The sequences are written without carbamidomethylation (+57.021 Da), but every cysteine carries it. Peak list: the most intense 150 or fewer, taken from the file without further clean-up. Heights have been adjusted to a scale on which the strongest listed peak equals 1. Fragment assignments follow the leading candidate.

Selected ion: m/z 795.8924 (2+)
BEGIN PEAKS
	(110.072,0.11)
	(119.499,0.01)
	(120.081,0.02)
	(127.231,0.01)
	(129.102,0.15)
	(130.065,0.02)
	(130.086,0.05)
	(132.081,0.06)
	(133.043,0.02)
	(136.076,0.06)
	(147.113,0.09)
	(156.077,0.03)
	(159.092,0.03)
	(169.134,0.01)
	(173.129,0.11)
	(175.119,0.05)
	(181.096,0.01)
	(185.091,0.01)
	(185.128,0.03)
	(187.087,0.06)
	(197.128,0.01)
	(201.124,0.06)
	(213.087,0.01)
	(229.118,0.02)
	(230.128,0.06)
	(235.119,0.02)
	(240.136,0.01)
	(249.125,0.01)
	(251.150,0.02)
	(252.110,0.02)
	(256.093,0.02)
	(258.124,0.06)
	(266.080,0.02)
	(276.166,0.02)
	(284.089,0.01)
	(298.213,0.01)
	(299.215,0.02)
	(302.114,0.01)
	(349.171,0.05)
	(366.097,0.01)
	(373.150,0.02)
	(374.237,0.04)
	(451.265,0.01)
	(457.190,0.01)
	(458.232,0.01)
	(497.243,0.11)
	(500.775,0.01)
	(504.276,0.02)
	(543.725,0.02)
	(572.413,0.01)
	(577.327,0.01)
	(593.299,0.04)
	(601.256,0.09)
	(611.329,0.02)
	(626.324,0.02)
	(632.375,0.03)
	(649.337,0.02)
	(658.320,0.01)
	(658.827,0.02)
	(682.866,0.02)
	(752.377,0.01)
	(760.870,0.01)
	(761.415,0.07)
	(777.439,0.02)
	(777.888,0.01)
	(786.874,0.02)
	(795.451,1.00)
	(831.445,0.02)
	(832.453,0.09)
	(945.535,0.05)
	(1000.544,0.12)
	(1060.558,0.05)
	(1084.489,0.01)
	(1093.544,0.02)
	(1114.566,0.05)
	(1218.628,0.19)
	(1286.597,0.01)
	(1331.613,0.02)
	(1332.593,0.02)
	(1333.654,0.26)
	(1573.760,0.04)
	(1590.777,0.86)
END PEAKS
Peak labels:
| m/z | ion |
|---|---|
| 175.12 | y1 |
| 276.17 | y2 |
| 504.28 | y4 |
| 632.38 | y5 |
| 761.42 | y6 |
| 832.45 | y7 |
| 945.54 | y8 |
| 1060.56 | y9 |
| 1218.63 | y11 |
| 1333.65 | y12 |
| 258.12 | b2 |
| 373.15 | b3 |
| 658.32 | b12++ |
| 658.83 | y12-NH3++ |
| 230.13 | a2 |
| 786.87 | precursor-H2O++ |
| 1590.78 | precursor |
| 159.09 | imm W |
Call: AWDGTDLAEKEVTR (almost certain)
Modifications: none
Error: +1.1 ppm
Explained intensity: 39%
Taxon: Nematostella vectensis
Observed mass: 1589.770 Da

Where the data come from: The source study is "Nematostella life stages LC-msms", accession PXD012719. This one is from Nematostella vectensis. Proteins were proteolysed with trypsin. The data come from Q Exactive. These are deconvoluted peaks, so an ion of higher charge, the precursor included, can appear at its 1+ m/z.